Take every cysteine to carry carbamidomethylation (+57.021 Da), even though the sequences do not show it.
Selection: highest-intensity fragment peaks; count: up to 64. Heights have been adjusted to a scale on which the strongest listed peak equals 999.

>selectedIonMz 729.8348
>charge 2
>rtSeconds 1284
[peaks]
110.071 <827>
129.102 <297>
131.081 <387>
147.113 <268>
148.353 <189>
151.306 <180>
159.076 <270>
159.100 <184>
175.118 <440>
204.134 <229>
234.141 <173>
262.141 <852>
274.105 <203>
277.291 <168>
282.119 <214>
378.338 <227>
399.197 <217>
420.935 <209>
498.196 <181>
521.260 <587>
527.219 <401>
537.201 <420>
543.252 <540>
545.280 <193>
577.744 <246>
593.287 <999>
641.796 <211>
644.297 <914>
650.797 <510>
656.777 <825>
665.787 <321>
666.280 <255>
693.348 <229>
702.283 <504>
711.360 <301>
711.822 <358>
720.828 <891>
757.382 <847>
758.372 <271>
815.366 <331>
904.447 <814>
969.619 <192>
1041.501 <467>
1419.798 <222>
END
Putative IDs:
  SADGSHFITGSHDK | very high
Modified residues: none
Precursor mass error: +1.0 ppm
Matched intensity: 71%
Bonds covered: 10 of 13
Species: Marchantia polymorpha
Measured neutral mass: 1457.655 Da
Stretches of unproven order: S1-A2, G4-S5, G10-S11
Explained peaks:
imm(H) 110.071
y1-H2O 129.102
a2 131.081
y1 147.113
b2 159.076
y2 262.141
b3 274.105
int(GSH) 282.119
y3 399.197
y9++ 521.260
b6-H2O 537.201
y5 543.252
y11++ 593.287
y12-H2O++ 641.796
y6 644.297
y12++ 650.797
b13++ 656.777
b7 702.283
prec-H2O++ 720.828
y7 757.382
b8 815.366
y8 904.447
y9 1041.501

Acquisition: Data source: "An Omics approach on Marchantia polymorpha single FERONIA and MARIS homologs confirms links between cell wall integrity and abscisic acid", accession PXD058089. Species sampled: Marchantia polymorpha. Sample details: run type: fraction series; material: thallus with rhizoids; pooled conditions: Tak-1, Tak-2, Mpfer-1, Mpmri-1; extract: strong cation exchange fractionation; fraction: SCX fraction 8. The peptides come from proteins digested with trypsin. How were the spectra acquired? On Q Exactive Plus, using HCD.